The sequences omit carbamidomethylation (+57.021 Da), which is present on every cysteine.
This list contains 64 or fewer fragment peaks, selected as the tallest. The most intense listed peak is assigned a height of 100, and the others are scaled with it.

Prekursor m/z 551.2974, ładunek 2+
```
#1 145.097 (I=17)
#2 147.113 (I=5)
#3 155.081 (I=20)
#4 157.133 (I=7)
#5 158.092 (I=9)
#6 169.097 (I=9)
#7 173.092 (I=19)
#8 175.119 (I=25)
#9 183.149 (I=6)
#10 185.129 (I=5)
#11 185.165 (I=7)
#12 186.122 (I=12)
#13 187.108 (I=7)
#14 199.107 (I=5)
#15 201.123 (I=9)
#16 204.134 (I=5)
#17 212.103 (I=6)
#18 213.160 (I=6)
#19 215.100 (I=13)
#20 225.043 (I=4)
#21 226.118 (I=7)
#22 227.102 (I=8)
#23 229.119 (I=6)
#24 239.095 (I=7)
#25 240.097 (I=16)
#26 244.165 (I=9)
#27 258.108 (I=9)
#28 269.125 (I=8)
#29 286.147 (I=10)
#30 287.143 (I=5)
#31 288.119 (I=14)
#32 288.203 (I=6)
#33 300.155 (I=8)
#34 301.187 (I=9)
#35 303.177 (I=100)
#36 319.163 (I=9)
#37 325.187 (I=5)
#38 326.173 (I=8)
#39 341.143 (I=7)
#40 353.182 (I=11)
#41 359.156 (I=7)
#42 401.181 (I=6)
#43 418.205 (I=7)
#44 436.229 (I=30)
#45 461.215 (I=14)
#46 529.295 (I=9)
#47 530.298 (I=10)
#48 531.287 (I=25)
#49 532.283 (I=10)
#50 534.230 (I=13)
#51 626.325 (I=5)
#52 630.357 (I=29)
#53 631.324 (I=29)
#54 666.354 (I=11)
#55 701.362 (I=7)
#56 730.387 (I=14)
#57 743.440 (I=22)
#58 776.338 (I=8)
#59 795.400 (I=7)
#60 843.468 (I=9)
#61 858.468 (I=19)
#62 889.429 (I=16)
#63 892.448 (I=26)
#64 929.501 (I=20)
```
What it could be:
  ATADLVLDQR (very high, 99%)
Elemental formula: C46H80N14O17
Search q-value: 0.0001
From protein: Serine/threonine-protein kinase RIO1 (MMYC01_206781, A0A175W2G6)
Order not fixed by the main ion series: A1-T2
Fragment ions: y1 +R 175.119 | y2 +Q 303.177 | y3 +D 418.205 | y4 +L 531.287 | y5 +V 630.357 | y6 +L 743.440 | y7 +D 858.468 | y8 +A 929.501 | b2 +AT 173.092 | b4 +AD 359.156 | y1-NH3 158.092 | y2-NH3 286.147 | y3-NH3 401.181 | b2-H2O 155.081 | b3-H2O 226.118 | b4-H2O 341.143 | a2 145.097 | internal LV-CO 185.165 | internal DL-CO 201.123 | internal LV 213.160 | internal DL 229.119 | internal TAD 288.119 | internal ADL 300.155

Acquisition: Organism(s): Madurella mycetomatis. Sample details: strain: MM55; material: mycelia; treatment: iron limitation; time: 7 days; medium: iron-deplete yeast nitrogen base with glucose and glutamine, pH 6.5; extract: SDS lysate, FASP tryptic digest. Proteolytic enzyme: trypsin. Acquired on Q Exactive with HCD.